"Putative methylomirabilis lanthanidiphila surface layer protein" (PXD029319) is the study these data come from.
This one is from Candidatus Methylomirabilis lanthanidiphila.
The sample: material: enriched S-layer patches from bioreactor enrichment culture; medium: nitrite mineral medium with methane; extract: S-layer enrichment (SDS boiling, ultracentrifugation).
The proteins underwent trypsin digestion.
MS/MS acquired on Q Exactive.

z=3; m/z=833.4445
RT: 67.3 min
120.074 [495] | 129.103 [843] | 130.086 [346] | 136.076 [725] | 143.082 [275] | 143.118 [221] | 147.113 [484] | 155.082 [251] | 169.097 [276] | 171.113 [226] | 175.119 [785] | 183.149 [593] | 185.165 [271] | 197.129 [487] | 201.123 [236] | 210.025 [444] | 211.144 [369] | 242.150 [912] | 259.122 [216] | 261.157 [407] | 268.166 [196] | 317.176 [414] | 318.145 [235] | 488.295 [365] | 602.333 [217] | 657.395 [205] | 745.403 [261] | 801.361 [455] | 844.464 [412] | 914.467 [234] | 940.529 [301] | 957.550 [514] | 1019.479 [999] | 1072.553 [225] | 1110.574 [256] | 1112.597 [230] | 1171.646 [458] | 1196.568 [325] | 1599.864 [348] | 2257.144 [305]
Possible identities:
#1 AAVIGDTVGDPFKDTAGPAINPMIK - 90%
Formula: C111H180N28O35S
Calculated mass: 2497.2887 Da
Precursor error: +9.2 ppm
Share of listed intensity explained: 31%
Cleavages seen: 9 of 24
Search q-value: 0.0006
Species: Candidatus Methylomirabilis
Residues whose order the peaks leave open: G5-D10, P11-D14, T15-A16, G17-I20, P22-I24
Annotated peaks:
129.10,y1-H2O
130.09,y1-NH3
143.08,b2
147.11,y1
242.15,b3
488.30,y4
602.33,y5
940.53,y9
1072.55,y21 2+
1112.60,y11
1599.86,y15
2257.14,y22